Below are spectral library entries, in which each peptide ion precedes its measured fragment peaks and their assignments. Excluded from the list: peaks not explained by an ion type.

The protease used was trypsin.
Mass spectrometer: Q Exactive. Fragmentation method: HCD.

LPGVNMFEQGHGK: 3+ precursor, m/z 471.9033
102.056 : 0.137 <immonium E> | 104.053 : 0.359 <immonium M> | 110.072 : 0.520 <immonium H> |
120.081 : 1.000 <immonium F> | 129.103 : 0.420 <y1-18> | 147.113 : 0.330 <y1> |
183.149 : 0.342 <a2> | 187.108 : 0.138 <y2-17> | 211.144 : 0.215 <b2> |
341.193 : 0.129 <y3> | 526.275 : 0.134 <y5> | 655.322 : 0.213 <y6> |
802.385 : 0.160 <y7>
Confidence in the match: 0.99

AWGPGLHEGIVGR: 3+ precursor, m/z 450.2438
110.072 : 0.476 <immonium H> | 127.087 : 0.117 <GP-28 internal> | 155.082 : 0.105 <GP internal> |
159.092 : 0.229 <immonium W> | 175.119 : 0.231 <y1> | 212.103 : 0.209 <GPG internal> |
223.156 : 0.106 <LH-28 internal> | 230.129 : 0.493 <a2> | 232.140 : 0.099 <y2> |
251.150 : 0.239 <LH internal> | 258.123 : 0.250 <b2> | 267.109 : 0.072 <HE internal> |
331.210 : 0.089 <y3> | 384.212 : 0.366 <y7^2> | 440.756 : 0.059 <y8^2> |
469.265 : 0.112 <y9^2> | 501.315 : 0.342 <y5> | 517.792 : 0.403 <y10^2> |
537.301 : 0.099 <y11-18^2> | 537.792 : 0.053 <y11-17^2> | 546.302 : 1.000 <y11^2> |
591.291 : 0.070 <PGLHEG internal> | 630.358 : 0.413 <y6> | 630.830 : 0.045 <y12-17^2> |
767.416 : 0.503 <y7> | 880.497 : 0.048 <y8> | 937.523 : 0.154 <y9>
Confidence in the match: 0.99

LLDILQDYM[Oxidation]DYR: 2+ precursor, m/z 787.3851
101.071 : 0.225 <immonium Q> | 136.076 : 0.331 <immonium Y> | 175.120 : 0.317 <y1> |
199.181 : 0.509 <a2> | 227.176 : 0.353 <b2> | 338.184 : 0.263 <y2> |
342.203 : 1.000 <b3> | 427.293 : 0.230 <a4> | 455.288 : 0.202 <b4> |
763.304 : 0.161 <y5> | 814.336 : 0.127 <y6-64> | 878.328 : 0.248 <y6> |
942.395 : 0.322 <y7-64> | 1006.392 : 0.469 <y7> | 1055.481 : 0.279 <y8-64> |
1119.478 : 0.398 <y8> | 1232.557 : 0.099 <y9> | 1283.593 : 0.138 <y10-64> |
1347.586 : 0.229 <y10>
Confidence in the match: 0.99

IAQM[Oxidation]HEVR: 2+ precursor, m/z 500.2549
101.072 : 0.504 <immonium Q> | 110.072 : 0.832 <immonium H> | 157.134 : 0.541 <a2> |
158.092 : 0.135 <y1-17> | 175.119 : 0.810 <y1> | 185.129 : 0.355 <b2> |
274.188 : 0.499 <y2> | 313.189 : 0.194 <b3> | 344.163 : 0.148 <y5^2> |
376.198 : 0.166 <y6-64^2> | 399.190 : 0.349 <y6-18^2> | 399.684 : 0.501 <y6-17^2> |
403.233 : 0.229 <y3> | 408.197 : 0.149 <y6^2> | 411.715 : 0.520 <y7-64^2> |
443.714 : 1.000 <y7^2> | 468.259 : 0.506 <precursor-64^2> | 540.289 : 0.596 <y4> |
623.330 : 0.492 <y5-64> | 687.325 : 0.408 <y5> | 751.384 : 0.524 <y6-64> |
815.385 : 0.353 <y6> | 822.420 : 0.347 <y7-64> | 886.422 : 0.295 <y7>
Confidence in the match: 0.99